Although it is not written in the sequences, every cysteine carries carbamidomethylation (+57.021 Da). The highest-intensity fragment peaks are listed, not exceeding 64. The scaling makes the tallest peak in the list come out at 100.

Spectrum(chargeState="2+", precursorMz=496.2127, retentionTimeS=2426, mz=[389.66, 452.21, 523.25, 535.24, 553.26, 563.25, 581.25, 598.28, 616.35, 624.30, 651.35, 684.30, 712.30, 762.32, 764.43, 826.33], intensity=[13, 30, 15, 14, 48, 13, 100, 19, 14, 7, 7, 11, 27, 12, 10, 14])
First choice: unknown
Observed mass: 990.411 Da

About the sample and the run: The sample analysed here came from Arabidopsis thaliana. Sample conditions: strain: Col-0; time: 2.5 weeks growth; medium: soil, 16 hour photoperiod. The peptides come from proteins digested with trypsin. Spectrometer: Q Exactive.